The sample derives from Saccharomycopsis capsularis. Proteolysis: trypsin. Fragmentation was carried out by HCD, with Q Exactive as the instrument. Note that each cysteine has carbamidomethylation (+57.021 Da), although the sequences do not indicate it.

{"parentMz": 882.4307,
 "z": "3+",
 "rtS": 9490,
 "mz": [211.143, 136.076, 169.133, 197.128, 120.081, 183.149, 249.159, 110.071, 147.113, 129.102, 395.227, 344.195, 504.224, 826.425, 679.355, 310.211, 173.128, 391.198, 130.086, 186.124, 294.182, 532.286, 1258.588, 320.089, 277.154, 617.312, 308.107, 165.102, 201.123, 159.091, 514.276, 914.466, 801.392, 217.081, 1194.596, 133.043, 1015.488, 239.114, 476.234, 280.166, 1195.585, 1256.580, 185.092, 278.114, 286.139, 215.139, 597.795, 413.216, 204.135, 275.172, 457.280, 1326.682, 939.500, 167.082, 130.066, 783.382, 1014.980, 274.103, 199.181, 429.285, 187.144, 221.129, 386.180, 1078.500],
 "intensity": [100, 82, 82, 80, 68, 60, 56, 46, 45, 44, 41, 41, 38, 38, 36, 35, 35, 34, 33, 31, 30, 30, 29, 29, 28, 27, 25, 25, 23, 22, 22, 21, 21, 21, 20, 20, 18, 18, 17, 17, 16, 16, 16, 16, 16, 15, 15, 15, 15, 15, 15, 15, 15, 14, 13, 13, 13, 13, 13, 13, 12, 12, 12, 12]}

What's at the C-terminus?
Lysine (K).

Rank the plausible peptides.
* IPVFCPSLTDGSIGDM[Oxidation]LFFHTFK (confident, 98%)

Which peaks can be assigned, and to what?
110.07 imm H, 120.08 imm F, 129.10 y1-H2O, 130.09 y1-NH3, 133.04 imm C(cam), 147.11 y1, 167.08 internal PS-H2O, 169.13 internal PV-CO, 173.13 internal SL-CO, 183.15 a2, 185.09 internal PS, 187.14 internal LT-CO, 197.13 internal PV, 201.12 internal SL, 211.14 b2, 215.14 internal LT, 217.08 internal TD, 239.11 internal HT, 274.10 internal TDG, 277.15 y2-NH3, 286.14 internal IGD, 294.18 y2, 308.11 internal FC, 310.21 b3, 320.09 internal GDM[Oxidation], 344.20 internal PVF, 386.18 internal FHT, 395.23 y3, 429.29 a4, 457.28 b4, 504.22 internal PVFC, 514.28 y4-H2O, 532.29 y4, 617.31 b5, 679.36 y5, 783.38 b7-H2O, 801.39 b7, 826.43 y6, 914.47 b8, 939.50 y7, 1014.98 y18^2+, 1015.49 y18^2+ M+1, 1194.60 y10-CH4SO, 1256.58 b12-H2O, 1258.59 y10

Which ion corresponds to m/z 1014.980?
The ion observed at m/z 1014.980 is y18^2+. It represents the last 18 residues (PSLTDGSIGDMLFFHTFK), charge 2+.

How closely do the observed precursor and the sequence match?
That is an error of -0.1 ppm, since the calculated m/z is 882.4308.

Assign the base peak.
The m/z 211.143 peak is b2, meaning the first 2 residues (IP), charge 1+.

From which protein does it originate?
Deoxyhypusine synthase (DASC09_044110, A0AAV5QRB1, Saccharomycopsis crataegensis), residues 244 to 266.